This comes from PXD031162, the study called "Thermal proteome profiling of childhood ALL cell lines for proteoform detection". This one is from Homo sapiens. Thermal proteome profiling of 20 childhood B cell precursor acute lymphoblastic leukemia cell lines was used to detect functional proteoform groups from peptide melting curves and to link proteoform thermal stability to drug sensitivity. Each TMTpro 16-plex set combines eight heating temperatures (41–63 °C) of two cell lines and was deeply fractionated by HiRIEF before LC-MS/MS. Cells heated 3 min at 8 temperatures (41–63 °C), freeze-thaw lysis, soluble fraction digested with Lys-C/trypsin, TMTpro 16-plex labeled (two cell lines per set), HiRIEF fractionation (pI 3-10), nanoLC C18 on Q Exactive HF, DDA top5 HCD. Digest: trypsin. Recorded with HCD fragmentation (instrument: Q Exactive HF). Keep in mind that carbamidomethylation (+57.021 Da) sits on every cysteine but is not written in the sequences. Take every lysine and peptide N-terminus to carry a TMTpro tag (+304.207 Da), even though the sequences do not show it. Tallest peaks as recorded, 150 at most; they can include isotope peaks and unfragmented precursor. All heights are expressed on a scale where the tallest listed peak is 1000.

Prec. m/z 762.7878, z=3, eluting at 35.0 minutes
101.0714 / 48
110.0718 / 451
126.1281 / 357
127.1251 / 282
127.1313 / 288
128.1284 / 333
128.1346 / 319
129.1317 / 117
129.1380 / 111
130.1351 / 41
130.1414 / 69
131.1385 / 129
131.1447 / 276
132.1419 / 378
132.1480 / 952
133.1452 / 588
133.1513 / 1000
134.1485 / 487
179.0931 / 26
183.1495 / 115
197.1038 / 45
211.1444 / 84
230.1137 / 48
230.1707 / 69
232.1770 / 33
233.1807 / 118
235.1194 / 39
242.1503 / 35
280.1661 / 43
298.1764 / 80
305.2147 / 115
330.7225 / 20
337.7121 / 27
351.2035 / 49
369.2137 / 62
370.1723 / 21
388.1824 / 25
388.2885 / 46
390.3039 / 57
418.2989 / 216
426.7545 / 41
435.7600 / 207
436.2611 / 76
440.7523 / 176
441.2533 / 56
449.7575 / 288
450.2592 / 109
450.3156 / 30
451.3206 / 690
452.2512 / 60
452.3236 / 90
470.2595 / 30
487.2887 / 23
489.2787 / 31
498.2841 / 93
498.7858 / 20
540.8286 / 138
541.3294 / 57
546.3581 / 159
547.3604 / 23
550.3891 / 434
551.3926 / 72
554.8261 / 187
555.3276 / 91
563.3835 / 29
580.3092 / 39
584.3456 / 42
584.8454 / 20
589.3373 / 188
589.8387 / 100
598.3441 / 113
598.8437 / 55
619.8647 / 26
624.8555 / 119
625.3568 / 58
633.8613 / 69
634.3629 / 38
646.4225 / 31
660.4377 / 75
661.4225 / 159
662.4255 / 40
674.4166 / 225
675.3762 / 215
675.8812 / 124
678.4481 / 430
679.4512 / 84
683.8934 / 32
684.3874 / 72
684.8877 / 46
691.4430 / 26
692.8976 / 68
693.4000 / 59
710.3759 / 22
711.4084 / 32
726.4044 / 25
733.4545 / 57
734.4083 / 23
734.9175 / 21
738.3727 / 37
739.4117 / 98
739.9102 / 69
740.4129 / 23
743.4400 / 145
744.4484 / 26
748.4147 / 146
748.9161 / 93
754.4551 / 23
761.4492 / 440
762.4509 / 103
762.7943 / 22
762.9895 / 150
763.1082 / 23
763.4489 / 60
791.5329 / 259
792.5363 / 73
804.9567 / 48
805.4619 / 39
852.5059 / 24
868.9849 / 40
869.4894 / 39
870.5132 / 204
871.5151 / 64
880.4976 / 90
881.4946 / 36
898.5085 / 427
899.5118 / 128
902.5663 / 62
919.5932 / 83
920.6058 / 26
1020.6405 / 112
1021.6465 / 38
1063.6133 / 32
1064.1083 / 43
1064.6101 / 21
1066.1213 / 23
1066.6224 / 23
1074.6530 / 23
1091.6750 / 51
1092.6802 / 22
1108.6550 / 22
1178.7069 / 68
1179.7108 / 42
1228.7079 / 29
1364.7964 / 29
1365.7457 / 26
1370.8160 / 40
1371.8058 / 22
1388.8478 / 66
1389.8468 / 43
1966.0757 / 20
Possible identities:
- LQQSHPLSATQIQVK, probability 99%
Chemical formula: C89[13C]14H174N24[15N]4O29 | Bonds covered: 13 of 14 | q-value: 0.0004 | Protein match: Spectrin alpha chain, non-erythrocytic 1 (SPTAN1, Q13813) | Position in protein: 321-335 | Taxon: Homo sapiens
Peak assignments:
mz,ion
101.0714,imm(Q)
110.0718,imm(H)
126.1281,tag reporter
127.1251,tag reporter
127.1313,tag reporter
128.1284,tag reporter
128.1346,tag reporter
129.1317,tag reporter
129.1380,tag reporter
130.1351,tag reporter
130.1414,tag reporter
131.1385,tag reporter
131.1447,tag reporter
132.1419,tag reporter
132.1480,tag reporter
133.1452,tag reporter
133.1513,tag reporter
134.1485,tag reporter
183.1495,internal PL-CO
211.1444,internal PL
230.1137,internal TQ
235.1194,internal HP
242.1503,internal QI
280.1661,internal PLS-H2O
298.1764,internal PLS
305.2147,intact tag
369.2137,internal PLSA
388.1824,internal SATQ
390.3039,a1
418.2989,b1
440.7523,b5-H2O^2
441.2533,b5-H2O^2 iso1
449.7575,b5^2
450.2592,b5^2 iso1
451.3206,y1
452.3236,y1 iso1
470.2595,internal PLSAT
489.2787,b6-H2O^2
498.2841,b6^2
498.7858,b6^2 iso1
546.3581,b2
547.3604,b2 iso1
550.3891,y2
551.3926,y2 iso1
554.8261,b7^2
555.3276,b7^2 iso1
589.3373,b8-H2O^2
589.8387,b8-H2O^2 iso1
598.3441,b8^2
598.8437,b8^2 iso1
624.8555,b9-H2O^2
625.3568,b9-H2O^2 iso1
633.8613,b9^2
634.3629,b9^2 iso1
646.4225,a3
660.4377,y3-H2O
661.4225,y3-NH3
662.4255,y3-NH3 iso1
674.4166,b3
675.3762,b10-H2O^2
675.8812,b10-H2O^2 iso1
678.4481,y3
679.4512,y3 iso1
684.3874,b10^2
684.8877,b10^2 iso1
739.4117,b11-H2O^2
739.9102,b11-H2O^2 iso1
740.4129,b11-H2O^2 iso2
743.4400,b4-H2O
744.4484,b4-H2O iso1
748.4147,b11^2
748.9161,b11^2 iso1
754.4551,y11-H2O^2
791.5329,y4
792.5363,y4 iso1
804.9567,b12^2
805.4619,b12^2 iso1
868.9849,b13^2
869.4894,b13^2 iso1
870.5132,a5
871.5151,a5 iso1
880.4976,b5-H2O
881.4946,b5-H2O iso1
898.5085,b5
899.5118,b5 iso1
902.5663,y5-NH3
919.5932,y5
1020.6405,y6
1021.6465,y6 iso1
1074.6530,y7-NH3
1091.6750,y7
1092.6802,y7 iso1
1108.6550,b7
1178.7069,y8
1179.7108,y8 iso1
1388.8478,y10
1389.8468,y10 iso1